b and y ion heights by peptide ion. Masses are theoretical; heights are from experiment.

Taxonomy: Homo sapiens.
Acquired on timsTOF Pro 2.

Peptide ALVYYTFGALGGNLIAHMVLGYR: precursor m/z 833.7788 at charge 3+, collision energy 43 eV
[1513.831 25] y14
[1400.747 13] y13
[1343.725 16] y12
[1172.661 8] y10
[1158.104 21] y21^2
[1108.570 26] y20^2
[1059.577 50] y9
[1027.038 61] y19^2
[986.498 21] b9
[946.990 27] b18^2
[946.493 32] y8
[945.506 34] y18^2
[915.461 19] b8
[894.983 29] y17^2
[875.456 27] y7
[821.448 46] y16^2
[792.938 51] y15^2
[757.419 100] y14^2
[738.397 61] y6
[711.371 27] b6
[700.877 35] y13^2
[643.856 34] y11^2
[610.324 33] b5
[607.356 34] y5
[530.292 34] y9^2
[508.288 22] y4
[447.260 37] b4
[438.231 22] y7^2
[395.204 49] y3
[284.197 68] b3

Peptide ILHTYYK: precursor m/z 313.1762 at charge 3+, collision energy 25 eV
[711.346 34] y5
[574.287 50] y4
[473.239 57] y3
[356.177 100] y5^2
[310.176 39] y2
[237.123 54] y3^2

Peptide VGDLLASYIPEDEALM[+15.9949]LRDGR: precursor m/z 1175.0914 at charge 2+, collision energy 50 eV
[1158.604 57] b11
[1076.552 100] y9
[947.509 41] y8
[876.472 50] y7
[819.425 65] b8
[763.388 86] y6
[616.353 93] y5

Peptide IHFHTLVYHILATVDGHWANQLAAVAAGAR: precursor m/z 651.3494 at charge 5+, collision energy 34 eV
[1227.627 15] b21^2
[1163.598 8] b20^2
[1121.596 12] y22^2
[1106.576 8] b19^2
[1041.580 11] y11
[1011.541 11] b8
[978.018 22] b17^2
[909.489 7] b16^2
[880.978 17] b15^2
[853.940 11] y17^2
[848.478 8] b7
[823.464 13] b14^2
[804.406 8] y16^2
[799.478 8] y9
[773.930 12] b13^2
[749.409 11] b6
[746.892 21] y15^2
[723.406 17] b12^2
[687.888 17] b11^2
[686.394 100] y8
[636.325 22] b5
[631.346 35] b10^2
[615.357 60] y7
[574.804 41] b9^2
[544.320 40] y6
[535.278 9] b4
[445.252 96] y5
[400.243 13] y9^2
[398.219 27] b3
[375.208 17] b6^2
[374.215 26] y4
[343.701 14] y8^2
[318.666 13] b5^2
[303.178 14] y3
[272.664 22] y6^2
[251.150 16] b2

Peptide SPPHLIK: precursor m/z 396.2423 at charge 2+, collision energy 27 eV
[704.445 41] y6
[607.393 94] y5
[532.288 85] b5
[510.340 76] y4
[373.281 63] y3
[282.145 100] b3

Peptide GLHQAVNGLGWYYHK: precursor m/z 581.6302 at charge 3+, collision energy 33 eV
[966.483 23] y7
[947.506 12] b10
[890.484 53] b9
[853.399 29] y6
[796.378 29] y5
[777.400 62] b8
[720.379 34] b7
[654.330 73] y11^2
[618.812 50] y10^2
[610.298 38] y4
[606.336 42] b6
[507.267 62] b5
[436.230 70] b4
[389.204 100] b8^2
[360.693 70] b7^2
[284.172 48] y2

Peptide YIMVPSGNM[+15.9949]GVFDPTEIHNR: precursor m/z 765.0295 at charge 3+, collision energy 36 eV
[1284.633 5] y11
[1227.612 9] y10
[1128.543 4] y9
[1066.470 2] b10
[1059.985 18] b19^2
[1009.448 23] b9
[1008.967 13] y18^2
[981.475 17] y8
[943.447 27] y17^2
[893.912 100] y16^2
[866.448 25] y7
[862.413 19] b8
[845.386 18] y15^2
[773.359 20] y13^2
[769.395 19] y6
[668.347 7] y5
[614.309 22] y10^2
[604.316 10] b5
[564.775 16] y9^2
[539.305 17] y4
[507.264 19] b4
[491.241 9] y8^2
[433.728 22] y7^2
[426.221 23] y3
[408.195 23] b3
[289.162 22] y2
[277.155 48] b2
[270.156 25] y4^2

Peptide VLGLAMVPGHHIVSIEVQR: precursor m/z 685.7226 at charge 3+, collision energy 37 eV
[1470.818 20] y13
[1371.749 20] y12
[1274.696 23] y11
[1225.687 33] b12
[1217.675 18] y10
[1112.603 3] b11
[1080.616 18] y9
[978.546 45] y18^2
[943.557 58] y8
[922.004 100] y17^2
[836.951 36] y15^2
[830.473 16] y7
[801.433 70] y14^2
[735.912 88] y13^2
[731.405 67] y6
[686.378 71] y12^2
[684.411 14] b7
[644.373 33] y5
[637.852 37] y11^2
[609.341 29] y10^2
[585.343 11] b6
[556.805 21] b11^2
[540.812 36] y9^2
[454.302 4] b5
[402.246 18] y3
[383.265 23] b4
[270.181 36] b3
[213.160 26] b2

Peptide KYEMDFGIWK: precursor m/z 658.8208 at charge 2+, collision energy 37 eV
[1188.539 99] y9
[1170.529 7] b9
[1025.476 73] y8
[984.450 100] b8
[896.433 70] y7
[871.365 89] b7
[814.344 41] b6
[765.393 59] y6
[667.276 50] b5
[650.366 27] y5
[503.298 32] y4
[446.276 75] y3
[421.208 56] b3
[333.192 69] y2

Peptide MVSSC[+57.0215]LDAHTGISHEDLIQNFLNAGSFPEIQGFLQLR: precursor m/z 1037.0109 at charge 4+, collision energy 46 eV
[1491.795 20] y13
[1473.182 24] b27^2
[1434.774 13] y12
[1356.131 39] b25^2
[1347.742 18] y11
[1327.620 13] b24^2
[1292.102 24] b23^2
[1235.080 13] b22^2
[1200.674 21] y10
[1178.538 25] b21^2
[1105.004 26] b20^2
[1047.983 52] b19^2
[983.953 24] b18^2
[974.578 10] y8
[927.411 35] b17^2
[870.869 31] b16^2
[861.494 30] y7
[781.920 39] y14^2
[733.436 24] y6
[680.305 36] b13^2
[676.414 15] y5
[674.375 38] y11^2
[600.840 100] y10^2
[529.346 29] y4
[487.793 15] y8^2
[416.262 50] y3

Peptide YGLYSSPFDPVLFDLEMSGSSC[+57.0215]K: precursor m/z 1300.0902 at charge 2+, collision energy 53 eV
[1030.452 59] b9
[885.344 100] y8
[756.302 97] y7
[671.304 28] b6
[584.271 79] b5
[394.175 12] y3

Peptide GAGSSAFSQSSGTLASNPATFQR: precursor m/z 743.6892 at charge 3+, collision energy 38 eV
[1024.433 73] b12
[991.496 38] y9
[935.458 100] y18^2
[920.458 57] y8
[833.426 82] y7
[719.383 35] y6
[622.331 58] y5

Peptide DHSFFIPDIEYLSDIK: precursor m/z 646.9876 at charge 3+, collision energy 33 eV
[1364.616 33] b11
[1192.610 20] y10
[1095.557 34] y9
[1072.510 40] b9
[980.530 34] y8
[959.426 35] b8
[867.446 42] y7
[747.346 67] b6
[738.403 62] y6
[682.812 50] b11^2
[634.262 34] b5
[596.808 100] y10^2
[575.340 35] y5
[487.194 24] b4
[480.217 29] b8^2
[462.256 72] y4
[434.227 13] y7^2
[369.705 94] y6^2

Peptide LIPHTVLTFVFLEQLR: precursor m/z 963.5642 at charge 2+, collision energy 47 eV
[1465.841 38] y12
[1381.824 22] b12
[1364.794 22] y11
[1268.740 8] b11
[1265.725 40] y10
[1152.641 79] y9
[1051.594 75] y8
[1022.603 75] b9
[904.525 73] y7
[875.535 83] b8
[805.457 100] y6
[774.487 54] b7
[661.403 91] b6
[658.388 47] y5
[562.335 63] b5
[545.304 72] y4
[461.287 83] b4
[288.203 50] y2